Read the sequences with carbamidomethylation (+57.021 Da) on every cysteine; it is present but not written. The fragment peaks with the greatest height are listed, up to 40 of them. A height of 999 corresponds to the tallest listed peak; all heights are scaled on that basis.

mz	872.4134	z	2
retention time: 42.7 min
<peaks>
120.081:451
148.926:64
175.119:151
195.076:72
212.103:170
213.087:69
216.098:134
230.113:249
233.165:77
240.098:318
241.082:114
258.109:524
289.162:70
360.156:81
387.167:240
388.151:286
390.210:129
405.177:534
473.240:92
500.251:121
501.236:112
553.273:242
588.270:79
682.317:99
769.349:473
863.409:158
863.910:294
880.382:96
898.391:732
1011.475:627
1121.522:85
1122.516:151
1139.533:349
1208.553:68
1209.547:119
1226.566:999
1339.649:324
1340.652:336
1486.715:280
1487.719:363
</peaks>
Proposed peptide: QEFLSQIESEYTNR - 99%
Modifications: none
Chemical formula: C75H114N20O28
Backbone bonds with an ion: 12 of 13
Order not shown by the fragments: Q1-E2
Annotated peaks: 120.081 = Imm-F; 175.119 = y1+; 216.098 = int SQ; 230.113 = a2+; 240.098 = b2-H2O+; 241.082 = b2-NH3+; 258.109 = b2+; 289.162 = y2+; 387.167 = b3-H2O+; 388.151 = b3-NH3+; 390.210 = y3+; 405.177 = b3+; 500.251 = b4-H2O+; 501.236 = b4-NH3+; 553.273 = y4+; 588.270 = b5-NH3+; 682.317 = y5+; 769.349 = y6+; 863.409 = precursor-H2O++; 863.910 = precursor-H2O++ M+1; 880.382 = y7-H2O+; 898.391 = y7+; 1011.475 = y8+; 1121.522 = y9-H2O+; 1122.516 = y9-NH3+; 1139.533 = y9+; 1208.553 = y10-H2O+; 1209.547 = y10-NH3+; 1226.566 = y10+; 1339.649 = y11+; 1340.652 = y11+ M+1; 1486.715 = y12+; 1487.719 = y12+ M+1

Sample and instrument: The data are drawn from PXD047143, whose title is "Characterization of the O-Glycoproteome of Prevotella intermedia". Taxonomy: Prevotella intermedia ATCC 25611 = DSM 20706. The sample: strain: ATCC 25611. Proteolysis was carried out with trypsin. The spectra were recorded on Orbitrap Fusion Lumos.